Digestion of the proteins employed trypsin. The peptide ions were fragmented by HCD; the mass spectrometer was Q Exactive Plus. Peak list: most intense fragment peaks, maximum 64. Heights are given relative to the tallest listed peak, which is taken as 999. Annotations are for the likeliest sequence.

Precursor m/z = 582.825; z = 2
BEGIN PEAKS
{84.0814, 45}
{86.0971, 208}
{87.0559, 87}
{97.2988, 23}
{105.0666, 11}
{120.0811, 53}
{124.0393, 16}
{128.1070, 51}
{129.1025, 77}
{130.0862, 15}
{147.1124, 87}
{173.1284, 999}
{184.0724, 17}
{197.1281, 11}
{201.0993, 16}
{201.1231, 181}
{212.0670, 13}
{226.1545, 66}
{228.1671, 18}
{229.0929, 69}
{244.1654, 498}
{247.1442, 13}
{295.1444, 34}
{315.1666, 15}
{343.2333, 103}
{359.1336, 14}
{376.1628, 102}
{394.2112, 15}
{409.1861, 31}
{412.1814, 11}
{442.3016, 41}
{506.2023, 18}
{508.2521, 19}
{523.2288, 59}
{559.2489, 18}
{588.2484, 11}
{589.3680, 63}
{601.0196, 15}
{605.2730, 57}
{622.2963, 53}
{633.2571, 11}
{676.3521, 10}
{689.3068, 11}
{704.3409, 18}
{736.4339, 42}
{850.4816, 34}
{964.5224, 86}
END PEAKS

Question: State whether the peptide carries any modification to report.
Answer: No, none.

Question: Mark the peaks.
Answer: y1 +K at 147.1124 | y2 +P at 244.1654 | y3 +V at 343.2333 | y4 +V at 442.3016 | y5 +F at 589.3680 | y6 +F at 736.4339 | y7 +N at 850.4816 | y8 +N at 964.5224 | b2 +SI at 201.1231 | b3 +N at 315.1666 | y1-H2O at 129.1025 | y1-NH3 at 130.0862 | y2-H2O at 226.1545 | b4-NH3 at 412.1814 | b5-NH3 at 559.2489 | a2 at 173.1284 | int VP at 197.1281 | int NN-CO at 201.0993 | int NN at 229.0929 | int FV at 247.1442 | int FF at 295.1444 | int NNF at 376.1628 | int FFV at 394.2112 | int NFF at 409.1861 | int NFFV at 508.2521 | int NNFF at 523.2288 | imm K-NH3 at 84.0814 | imm L/I at 86.0971 | imm N at 87.0559 | imm F at 120.0811

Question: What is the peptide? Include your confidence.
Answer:
- SINNFFVVPK: 99%

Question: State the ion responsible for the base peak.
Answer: m/z 173.1284 is assigned as a2, that is, the first 2 residues (SI), charge 1+, minus CO.